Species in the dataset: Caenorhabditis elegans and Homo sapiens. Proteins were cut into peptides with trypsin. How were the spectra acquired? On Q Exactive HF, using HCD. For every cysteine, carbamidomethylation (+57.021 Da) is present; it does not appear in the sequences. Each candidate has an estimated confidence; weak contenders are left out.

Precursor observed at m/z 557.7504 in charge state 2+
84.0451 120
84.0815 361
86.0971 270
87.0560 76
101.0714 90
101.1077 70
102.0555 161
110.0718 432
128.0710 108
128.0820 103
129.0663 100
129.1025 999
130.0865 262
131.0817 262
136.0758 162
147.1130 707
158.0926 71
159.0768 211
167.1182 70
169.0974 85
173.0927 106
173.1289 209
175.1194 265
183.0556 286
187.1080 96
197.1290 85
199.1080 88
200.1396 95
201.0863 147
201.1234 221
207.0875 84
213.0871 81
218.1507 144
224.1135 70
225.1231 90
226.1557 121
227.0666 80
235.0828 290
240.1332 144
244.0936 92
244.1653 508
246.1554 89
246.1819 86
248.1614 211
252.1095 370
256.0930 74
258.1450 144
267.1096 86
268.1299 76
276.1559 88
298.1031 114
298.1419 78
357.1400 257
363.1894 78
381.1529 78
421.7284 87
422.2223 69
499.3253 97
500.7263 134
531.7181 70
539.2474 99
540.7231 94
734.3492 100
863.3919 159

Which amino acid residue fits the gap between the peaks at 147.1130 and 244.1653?
Delta = 97.0523; match: proline (P) (residue mass 97.0528).

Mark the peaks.
* 84.0451 = imm E-H2O
* 84.0815 = imm K-NH3
* 87.0560 = a1
* 101.1077 = imm K
* 102.0555 = imm E
* 110.0718 = imm H
* 129.1025 = y1-H2O
* 130.0865 = y1-NH3
* 147.1130 = y1
* 224.1135 = a2
* 226.1557 = y2-H2O
* 235.0828 = b2-NH3
* 244.1653 = y2
* 252.1095 = b2
* 381.1529 = b3
* 500.7263 = y8^2+
* 734.3492 = y6
* 863.3919 = y7

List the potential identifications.
NHENFDNPK (0.99)